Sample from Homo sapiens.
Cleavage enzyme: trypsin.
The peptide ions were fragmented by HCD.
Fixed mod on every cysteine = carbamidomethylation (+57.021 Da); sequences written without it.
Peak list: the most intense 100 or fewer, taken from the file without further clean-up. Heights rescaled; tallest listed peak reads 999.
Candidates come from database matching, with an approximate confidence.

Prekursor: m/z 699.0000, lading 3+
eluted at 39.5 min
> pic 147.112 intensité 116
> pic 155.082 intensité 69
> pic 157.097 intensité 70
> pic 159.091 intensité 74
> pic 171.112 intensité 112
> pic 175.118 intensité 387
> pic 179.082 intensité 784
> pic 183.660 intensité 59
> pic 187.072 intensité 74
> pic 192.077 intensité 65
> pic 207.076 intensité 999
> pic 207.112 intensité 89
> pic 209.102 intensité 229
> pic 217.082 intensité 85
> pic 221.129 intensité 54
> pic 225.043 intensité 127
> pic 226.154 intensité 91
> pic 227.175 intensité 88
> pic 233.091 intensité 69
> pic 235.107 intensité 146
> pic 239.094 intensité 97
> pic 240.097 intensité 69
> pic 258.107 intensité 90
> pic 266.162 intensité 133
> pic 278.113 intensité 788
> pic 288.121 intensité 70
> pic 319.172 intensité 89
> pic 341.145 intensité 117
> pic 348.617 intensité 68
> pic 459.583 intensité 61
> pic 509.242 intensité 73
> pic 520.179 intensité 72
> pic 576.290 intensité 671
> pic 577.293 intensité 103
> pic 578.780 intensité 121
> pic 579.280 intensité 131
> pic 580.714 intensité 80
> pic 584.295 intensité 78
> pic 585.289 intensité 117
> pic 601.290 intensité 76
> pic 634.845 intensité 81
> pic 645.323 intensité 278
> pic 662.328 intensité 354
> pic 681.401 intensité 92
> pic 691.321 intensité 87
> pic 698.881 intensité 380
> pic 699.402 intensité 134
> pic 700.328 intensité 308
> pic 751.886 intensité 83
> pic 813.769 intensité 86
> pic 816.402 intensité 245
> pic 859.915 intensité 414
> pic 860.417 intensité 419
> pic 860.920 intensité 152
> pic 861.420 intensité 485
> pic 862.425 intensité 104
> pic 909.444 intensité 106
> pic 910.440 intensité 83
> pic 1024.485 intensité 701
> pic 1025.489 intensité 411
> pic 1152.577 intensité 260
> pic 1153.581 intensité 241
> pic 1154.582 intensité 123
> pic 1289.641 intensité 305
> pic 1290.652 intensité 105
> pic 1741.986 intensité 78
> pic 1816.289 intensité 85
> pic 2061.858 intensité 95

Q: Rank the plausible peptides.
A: [+43.0058]-YAVSEAAAHKYGIDWASGR
Match confidence: 90%
Next best: n/a

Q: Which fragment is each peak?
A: 175.118 is y1 +R, 319.172 is y3 +SG, 576.290 is y5 +WA, 691.321 is y6 +D, 861.420 is y8 +GI, 1024.485 is y9 +Y, 1152.577 is y10 +K, 1289.641 is y11 +H, 645.323 is y11^2, 751.886 is y14^2 +AAA, 816.402 is y15^2 +E, 859.915 is y16^2 +S, 909.444 is y17^2 +V, 207.076 is b1 +[+43.0058]-Y, 278.113 is b2 +A, 179.082 is a1, 171.112 is internal-AV, 209.102 is internal-AH, 217.082 is internal-SE, 266.162 is internal-HK, 288.121 is internal-SEA, 159.091 is imm. W, 577.293 is y5 M+1, 860.417 is y16^2 M+1, 860.920 is y16^2 M+2, 862.425 is y8 M+1, 1025.489 is y9 M+1, 1153.581 is y10 M+1, 1154.582 is y10 M+2, 1290.652 is y11 M+1

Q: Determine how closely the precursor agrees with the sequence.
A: Against the calculated m/z of 699.0046, the error is -6.5 ppm.

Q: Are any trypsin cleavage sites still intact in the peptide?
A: Missed cleavages: 1; C-terminal to K10.

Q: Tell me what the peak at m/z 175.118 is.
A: m/z 175.118 represents y1, namely the last residue (R), charge 1+.

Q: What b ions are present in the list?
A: b1 and b2.